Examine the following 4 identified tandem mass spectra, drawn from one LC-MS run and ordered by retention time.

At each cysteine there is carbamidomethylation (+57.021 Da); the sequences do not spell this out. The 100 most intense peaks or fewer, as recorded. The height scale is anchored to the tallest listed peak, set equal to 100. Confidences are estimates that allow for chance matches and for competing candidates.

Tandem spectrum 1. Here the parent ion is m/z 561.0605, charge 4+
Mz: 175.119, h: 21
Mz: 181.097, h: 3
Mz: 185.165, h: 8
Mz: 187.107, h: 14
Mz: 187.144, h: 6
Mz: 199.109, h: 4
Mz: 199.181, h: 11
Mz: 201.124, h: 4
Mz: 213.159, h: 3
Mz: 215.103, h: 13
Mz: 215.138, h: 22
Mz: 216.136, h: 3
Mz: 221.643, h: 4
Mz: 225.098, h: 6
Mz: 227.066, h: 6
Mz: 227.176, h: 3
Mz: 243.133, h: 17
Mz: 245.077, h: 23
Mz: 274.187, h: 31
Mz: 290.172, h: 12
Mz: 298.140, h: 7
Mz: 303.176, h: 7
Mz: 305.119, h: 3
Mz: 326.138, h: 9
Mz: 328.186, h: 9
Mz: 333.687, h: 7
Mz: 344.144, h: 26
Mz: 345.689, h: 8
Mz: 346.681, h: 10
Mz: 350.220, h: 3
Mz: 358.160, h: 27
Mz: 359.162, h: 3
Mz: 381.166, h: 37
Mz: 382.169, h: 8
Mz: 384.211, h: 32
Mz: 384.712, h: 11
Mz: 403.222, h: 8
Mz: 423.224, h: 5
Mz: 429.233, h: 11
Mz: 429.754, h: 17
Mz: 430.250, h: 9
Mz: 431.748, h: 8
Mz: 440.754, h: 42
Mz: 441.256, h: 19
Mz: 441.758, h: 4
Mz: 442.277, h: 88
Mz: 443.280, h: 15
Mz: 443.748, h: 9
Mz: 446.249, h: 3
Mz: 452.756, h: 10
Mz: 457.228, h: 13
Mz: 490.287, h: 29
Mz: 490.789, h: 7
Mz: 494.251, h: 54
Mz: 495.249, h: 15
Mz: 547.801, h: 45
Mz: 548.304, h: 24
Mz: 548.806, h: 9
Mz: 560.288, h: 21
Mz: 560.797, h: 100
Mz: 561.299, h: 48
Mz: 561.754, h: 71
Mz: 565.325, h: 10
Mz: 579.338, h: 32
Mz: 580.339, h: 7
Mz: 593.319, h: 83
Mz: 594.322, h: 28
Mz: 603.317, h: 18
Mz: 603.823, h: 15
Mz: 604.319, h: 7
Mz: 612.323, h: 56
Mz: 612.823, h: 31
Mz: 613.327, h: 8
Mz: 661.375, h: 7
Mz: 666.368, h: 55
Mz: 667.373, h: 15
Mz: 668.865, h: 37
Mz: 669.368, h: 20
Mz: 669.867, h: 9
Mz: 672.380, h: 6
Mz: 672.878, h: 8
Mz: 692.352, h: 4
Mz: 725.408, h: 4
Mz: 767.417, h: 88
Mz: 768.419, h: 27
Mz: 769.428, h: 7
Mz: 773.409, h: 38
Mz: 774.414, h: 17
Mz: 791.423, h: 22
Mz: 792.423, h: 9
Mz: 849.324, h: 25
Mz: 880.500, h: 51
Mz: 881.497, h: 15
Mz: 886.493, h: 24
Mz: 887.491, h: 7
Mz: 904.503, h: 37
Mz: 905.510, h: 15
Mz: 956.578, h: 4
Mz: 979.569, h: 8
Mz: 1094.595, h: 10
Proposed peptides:
1. GWHIVPTIIEDVLTSHPAVR isolated at M+1 - 0.99
Intensity explained: 81% | Protein match: Luciferin 4-monooxygenase (PSYICH_LOCUS6318, A0A9P0GC16) | Position in protein: 427-446
Interpreted peaks: 767.417 is y7, 442.277 is y4, 593.319 is b5, 612.323 is y11^2, 666.368 is y6, 494.251 is b4, 880.500 is y8, 547.801 is y10^2, 440.754 is y8^2, 773.409 is b7-H2O, 904.503 is b8, 381.166 is b3, 668.865 is y12^2, 384.211 is y7^2, 579.338 is y5, 274.187 is y2, 612.823 is y11^2 M+1, 490.287 is y9^2, 594.322 is b5 M+1, 768.419 is y7 M+1, 358.160 is int(IED), 344.144 is int(EDV), 548.304 is y10^2 M+1, 886.493 is b8-H2O, 245.077 is int(ED), 791.423 is b7, 215.138 is int(TI), 175.119 is y1, 669.368 is y12^2 M+1, 441.256 is y8^2 M+1, 603.317 is y11-H2O^2, 243.133 is int(IE), 774.414 is b7-H2O M+1, 603.823 is y11-H2O^2 M+1, 905.510 is b8 M+1, 443.280 is y4 M+1, 667.373 is y6 M+1, 881.497 is y8 M+1, 495.249 is b4 M+1, 187.107 is int(DV-CO), 215.103 is int(DV), 457.228 is int(IEDV), 290.172 is y5^2, 199.181 is int(II-CO), 429.233 is int(DVLT), 384.712 is y7^2 M+1, 1094.595 is y10, 565.325 is a5, 452.756 is b8^2, 669.867 is y12^2 M+2, 792.423 is b7 M+1, 328.186 is int(DVL), 548.806 is y10^2 M+2, 443.748 is b8-H2O^2, 613.327 is y11^2 M+2, 382.169 is b3 M+1, 431.748 is y8-H2O^2, 185.165 is int(IV-CO), 345.689 is b6^2, 979.569 is y9, 769.428 is y7 M+2, 490.789 is y9^2 M+1, 580.339 is y5 M+1, 887.491 is b8-H2O M+1, 333.687 is y6^2, 227.066 is int(ED-H2O), 187.144 is int(TI-CO), 225.098 is int(SH), 441.758 is y8^2 M+2, 725.408 is y13^2, 221.643 is y4^2, 199.109 is int(PT), 350.220 is int(HIV), 227.176 is int(II), 181.097 is int(PT-H2O), 213.159 is int(IV), 359.162 is int(IED) M+1, 446.249 is y12^3

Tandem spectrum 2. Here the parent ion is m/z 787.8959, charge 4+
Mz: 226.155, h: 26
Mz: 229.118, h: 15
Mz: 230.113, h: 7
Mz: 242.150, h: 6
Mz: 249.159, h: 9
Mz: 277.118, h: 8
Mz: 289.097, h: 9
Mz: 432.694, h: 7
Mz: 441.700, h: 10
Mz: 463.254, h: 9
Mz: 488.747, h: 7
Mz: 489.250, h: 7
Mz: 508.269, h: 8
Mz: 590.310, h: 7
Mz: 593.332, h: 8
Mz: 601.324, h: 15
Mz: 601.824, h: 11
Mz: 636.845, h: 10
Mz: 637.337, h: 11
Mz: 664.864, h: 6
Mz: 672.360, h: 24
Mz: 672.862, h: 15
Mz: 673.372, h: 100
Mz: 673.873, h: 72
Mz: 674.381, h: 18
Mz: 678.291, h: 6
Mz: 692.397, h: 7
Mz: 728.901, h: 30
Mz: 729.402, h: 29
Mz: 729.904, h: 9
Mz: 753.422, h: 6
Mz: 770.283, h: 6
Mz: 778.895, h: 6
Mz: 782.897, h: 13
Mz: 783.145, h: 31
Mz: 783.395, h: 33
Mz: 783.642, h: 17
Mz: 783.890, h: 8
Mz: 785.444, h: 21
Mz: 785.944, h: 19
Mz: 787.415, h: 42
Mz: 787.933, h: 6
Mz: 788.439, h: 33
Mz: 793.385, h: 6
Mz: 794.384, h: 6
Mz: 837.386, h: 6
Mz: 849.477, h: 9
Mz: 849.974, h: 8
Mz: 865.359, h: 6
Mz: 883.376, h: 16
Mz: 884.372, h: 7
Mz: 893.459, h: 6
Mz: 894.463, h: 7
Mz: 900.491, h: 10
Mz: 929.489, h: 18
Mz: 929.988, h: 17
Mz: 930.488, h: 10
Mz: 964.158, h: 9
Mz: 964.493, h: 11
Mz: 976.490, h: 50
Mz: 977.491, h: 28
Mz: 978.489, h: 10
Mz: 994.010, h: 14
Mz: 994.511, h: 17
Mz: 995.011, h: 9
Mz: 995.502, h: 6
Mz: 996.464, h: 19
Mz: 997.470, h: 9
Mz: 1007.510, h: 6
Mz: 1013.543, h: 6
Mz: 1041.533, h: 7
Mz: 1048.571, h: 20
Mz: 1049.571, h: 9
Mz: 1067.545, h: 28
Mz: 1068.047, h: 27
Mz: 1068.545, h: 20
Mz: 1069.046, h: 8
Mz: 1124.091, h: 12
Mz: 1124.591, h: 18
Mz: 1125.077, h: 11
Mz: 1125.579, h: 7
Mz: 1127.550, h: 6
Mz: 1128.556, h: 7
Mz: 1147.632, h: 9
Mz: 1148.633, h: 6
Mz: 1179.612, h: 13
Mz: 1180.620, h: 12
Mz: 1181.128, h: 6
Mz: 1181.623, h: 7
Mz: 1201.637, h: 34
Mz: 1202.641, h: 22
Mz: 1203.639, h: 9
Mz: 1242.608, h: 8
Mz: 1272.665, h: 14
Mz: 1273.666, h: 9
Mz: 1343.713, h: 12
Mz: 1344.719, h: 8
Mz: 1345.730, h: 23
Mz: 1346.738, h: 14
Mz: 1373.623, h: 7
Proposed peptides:
1. QEDDGNKLIFECQLLAAPKPEIEWFR isolated at M+2 - 0.95
Intensity explained: 60% | Protein match: non-specific serine/threonine protein kinase (PSYICH_LOCUS4557, A0A9P0CR31) | Position in protein: 19-44
Interpreted peaks: 976.490 is y7, 1201.637 is y9, 783.395 is prec-NH3^4 M+1, 783.145 is prec-NH3^4, 728.901 is y12^2, 729.402 is y12^2 M+1, 977.491 is y7 M+1, 1067.545 is y17^2, 1068.047 is y17^2 M+1, 226.155 is int(PK), 672.360 is y11^2, 1345.730 is y11 M+2, 1202.641 is y9 M+1, 785.444 is y13^2, 1068.545 is y17^2 M+2, 996.464 is b9-NH3, 785.944 is y13^2 M+1, 929.489 is y15^2, 1124.591 is y18^2 M+1, 994.511 is y16^2 M+1, 929.988 is y15^2 M+1, 783.642 is prec-NH3^4 M+2, 883.376 is b8-NH3, 672.862 is y11^2 M+1, 601.324 is y9^2, 1346.738 is y11 M+3, 1272.665 is y10, 994.010 is y16^2, 782.897 is prec-H2O^4, 1343.713 is y11, 1124.091 is y18^2, 601.824 is y9^2 M+1, 636.845 is y10^2, 930.488 is y15^2 M+2, 978.489 is y7 M+2, 441.700 is b8-H2O^2, 729.904 is y12^2 M+2, 289.097 is int(CQ), 997.470 is b9-NH3 M+1, 995.011 is y16^2 M+2, 1273.666 is y10 M+1, 849.477 is y14^2, 1203.639 is y9 M+2, 783.890 is prec-NH3^4 M+3, 849.974 is y14^2 M+1, 1344.719 is y11 M+1, 1069.046 is y17^2 M+3, 277.118 is int(FE), 508.269 is y3, 884.372 is b8-NH3 M+1, 230.113 is a2, 488.747 is y7^2, 489.250 is y7^2 M+1, 242.150 is int(QL), 770.283 is b7-NH3, 837.386 is b14-NH3^2

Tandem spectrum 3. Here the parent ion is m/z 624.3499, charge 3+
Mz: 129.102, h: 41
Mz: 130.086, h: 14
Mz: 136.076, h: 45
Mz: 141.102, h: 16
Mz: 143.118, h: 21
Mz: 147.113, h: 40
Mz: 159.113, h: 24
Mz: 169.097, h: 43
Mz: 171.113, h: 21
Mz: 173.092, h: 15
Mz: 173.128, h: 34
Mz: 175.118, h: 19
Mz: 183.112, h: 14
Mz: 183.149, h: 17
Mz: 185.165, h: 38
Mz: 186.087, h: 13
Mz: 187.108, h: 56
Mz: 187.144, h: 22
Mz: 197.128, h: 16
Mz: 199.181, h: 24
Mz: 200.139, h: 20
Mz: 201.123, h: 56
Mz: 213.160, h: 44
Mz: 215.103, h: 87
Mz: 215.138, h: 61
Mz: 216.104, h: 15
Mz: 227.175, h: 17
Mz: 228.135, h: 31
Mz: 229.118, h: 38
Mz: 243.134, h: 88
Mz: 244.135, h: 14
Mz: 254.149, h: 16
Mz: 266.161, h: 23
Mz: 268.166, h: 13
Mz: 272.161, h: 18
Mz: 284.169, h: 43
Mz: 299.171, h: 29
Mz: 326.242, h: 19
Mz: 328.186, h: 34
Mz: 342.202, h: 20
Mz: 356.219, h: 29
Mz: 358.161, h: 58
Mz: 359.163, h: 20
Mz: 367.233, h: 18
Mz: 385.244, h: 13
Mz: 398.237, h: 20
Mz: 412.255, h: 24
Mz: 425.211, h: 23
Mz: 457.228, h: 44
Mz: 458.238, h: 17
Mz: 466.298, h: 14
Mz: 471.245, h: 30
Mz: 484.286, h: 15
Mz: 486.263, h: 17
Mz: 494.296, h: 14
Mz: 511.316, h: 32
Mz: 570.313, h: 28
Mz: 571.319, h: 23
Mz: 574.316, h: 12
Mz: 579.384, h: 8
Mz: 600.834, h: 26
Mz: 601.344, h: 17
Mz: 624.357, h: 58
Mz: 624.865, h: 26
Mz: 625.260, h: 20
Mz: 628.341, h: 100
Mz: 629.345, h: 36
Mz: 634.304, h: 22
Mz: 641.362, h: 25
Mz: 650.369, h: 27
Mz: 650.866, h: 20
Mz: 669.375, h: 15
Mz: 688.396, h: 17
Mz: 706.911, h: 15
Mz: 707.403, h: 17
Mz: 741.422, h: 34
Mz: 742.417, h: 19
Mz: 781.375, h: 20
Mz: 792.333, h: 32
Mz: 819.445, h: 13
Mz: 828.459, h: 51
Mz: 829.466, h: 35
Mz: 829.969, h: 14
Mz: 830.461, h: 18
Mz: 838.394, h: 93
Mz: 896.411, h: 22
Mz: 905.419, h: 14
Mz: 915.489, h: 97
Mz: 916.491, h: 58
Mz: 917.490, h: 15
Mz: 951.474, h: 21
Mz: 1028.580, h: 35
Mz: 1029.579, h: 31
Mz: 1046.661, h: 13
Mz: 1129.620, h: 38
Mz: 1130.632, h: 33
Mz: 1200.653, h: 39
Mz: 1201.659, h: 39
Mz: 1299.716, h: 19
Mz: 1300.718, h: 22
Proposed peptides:
1. VDLEIVATLSSLGSSIHK isolated at M+2 - 0.99
Intensity explained: 51% | Protein match: Adenylosuccinate lyase (PSYICH_LOCUS4437, A0A9P0CN10) | Position in protein: 247-264
Interpreted peaks: 628.341 is y6, 915.489 is y9, 215.103 is b2, 916.491 is y9 M+1, 358.161 is int(DLE), 187.108 is a2, 828.459 is y8, 457.228 is b4, 284.169 is y2, 129.102 is y1-H2O, 147.113 is y1, 1201.659 is y12 M+1, 1200.653 is y12, 1129.620 is y11, 629.345 is y6 M+1, 1028.580 is y10, 829.466 is y8 M+1, 741.422 is y7, 328.186 is b3, 1130.632 is y11 M+1, 1029.579 is y10 M+1, 471.245 is int(DLEI), 356.219 is int(LEI), 570.313 is b5, 650.369 is y13^2, 600.834 is y12^2, 641.362 is y13-H2O^2, 571.319 is b5 M+1, 266.161 is y2-H2O, 425.211 is int(SSIH), 1300.718 is y13 M+1, 359.163 is int(DLE) M+1, 342.202 is int(EIV), 650.866 is y13^2 M+1, 1299.716 is y13, 272.161 is int(VAT), 254.149 is int(VAT-H2O), 706.911 is y14^2, 669.375 is b6, 216.104 is b2 M+1, 917.490 is y9 M+2, 484.286 is y4, 130.086 is y1-NH3, 819.445 is y16-NH3^2, 385.244 is int(IVAT)

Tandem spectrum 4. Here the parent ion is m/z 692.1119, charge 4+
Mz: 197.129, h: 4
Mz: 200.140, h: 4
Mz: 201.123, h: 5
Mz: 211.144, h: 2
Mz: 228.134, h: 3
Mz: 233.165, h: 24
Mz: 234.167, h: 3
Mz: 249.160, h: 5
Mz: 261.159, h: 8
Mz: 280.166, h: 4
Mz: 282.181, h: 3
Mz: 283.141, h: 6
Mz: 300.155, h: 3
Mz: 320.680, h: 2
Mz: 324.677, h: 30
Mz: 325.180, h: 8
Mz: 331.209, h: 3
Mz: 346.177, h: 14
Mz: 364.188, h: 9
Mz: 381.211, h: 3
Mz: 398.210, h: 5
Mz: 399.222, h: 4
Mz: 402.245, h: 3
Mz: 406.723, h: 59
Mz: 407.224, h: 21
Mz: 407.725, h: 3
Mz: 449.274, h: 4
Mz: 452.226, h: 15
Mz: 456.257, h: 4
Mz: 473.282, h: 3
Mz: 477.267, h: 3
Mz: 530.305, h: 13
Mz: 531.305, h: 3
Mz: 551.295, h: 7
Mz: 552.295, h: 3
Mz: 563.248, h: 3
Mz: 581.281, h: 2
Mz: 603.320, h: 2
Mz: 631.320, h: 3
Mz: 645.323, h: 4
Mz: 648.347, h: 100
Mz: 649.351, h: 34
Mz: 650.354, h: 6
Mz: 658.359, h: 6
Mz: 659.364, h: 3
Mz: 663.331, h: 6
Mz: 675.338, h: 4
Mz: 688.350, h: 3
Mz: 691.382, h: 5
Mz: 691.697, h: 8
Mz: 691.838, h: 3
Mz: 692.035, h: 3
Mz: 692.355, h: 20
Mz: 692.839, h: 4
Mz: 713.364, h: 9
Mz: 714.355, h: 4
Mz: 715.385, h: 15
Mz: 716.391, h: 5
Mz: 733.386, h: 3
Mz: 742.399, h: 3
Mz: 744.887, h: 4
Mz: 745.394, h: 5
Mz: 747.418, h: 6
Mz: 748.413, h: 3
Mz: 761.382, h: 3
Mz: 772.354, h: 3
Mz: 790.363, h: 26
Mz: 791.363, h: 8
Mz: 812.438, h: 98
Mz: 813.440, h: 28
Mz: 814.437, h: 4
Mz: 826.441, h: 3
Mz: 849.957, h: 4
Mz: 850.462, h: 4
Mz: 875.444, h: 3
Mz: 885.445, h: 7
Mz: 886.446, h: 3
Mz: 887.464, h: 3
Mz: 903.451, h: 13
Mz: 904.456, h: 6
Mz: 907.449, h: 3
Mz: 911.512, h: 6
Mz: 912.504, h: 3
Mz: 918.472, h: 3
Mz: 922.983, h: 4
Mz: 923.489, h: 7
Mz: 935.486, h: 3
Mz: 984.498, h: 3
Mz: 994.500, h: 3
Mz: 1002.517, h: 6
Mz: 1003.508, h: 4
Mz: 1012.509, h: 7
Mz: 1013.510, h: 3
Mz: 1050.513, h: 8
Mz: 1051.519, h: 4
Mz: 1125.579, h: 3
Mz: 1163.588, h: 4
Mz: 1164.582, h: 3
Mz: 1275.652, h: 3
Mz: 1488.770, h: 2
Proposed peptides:
1. ISYIGELGYEIHIPLASCVPVYNR isolated at M+2 - 0.99
Intensity explained: 34% | Protein match: Sarcosine dehydrogenase (PSYICH_LOCUS4877, A0A9P0GBV2) | Position in protein: 693-716
Interpreted peaks: 648.347 is y5, 649.351 is y5 M+1, 324.677 is y5^2, 452.226 is y3, 346.177 is b3-H2O, 364.188 is b3, 325.180 is y5^2 M+1, 551.295 is y4, 663.331 is b6, 650.354 is y5 M+2, 747.418 is y6, 201.123 is b2, 745.394 is b13^2 M+1, 849.957 is b15^2, 850.462 is b15^2 M+1, 449.274 is a4, 645.323 is b6-H2O, 744.887 is b13^2, 994.500 is y17^2, 631.320 is y5-NH3, 300.155 is int(IGE), 907.449 is y7, 477.267 is b4, 688.350 is b12^2, 552.295 is y4 M+1, 282.181 is int(PLA), 1275.652 is y11, 1488.770 is b13, 581.281 is y10-NH3^2

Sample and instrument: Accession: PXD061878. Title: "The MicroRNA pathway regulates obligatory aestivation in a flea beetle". The material is from Psylliodes chrysocephalus. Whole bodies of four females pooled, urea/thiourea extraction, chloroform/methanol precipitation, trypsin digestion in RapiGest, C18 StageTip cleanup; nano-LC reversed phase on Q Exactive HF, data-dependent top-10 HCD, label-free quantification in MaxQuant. For digestion, trypsin was used. MS2 fragmentation method: HCD.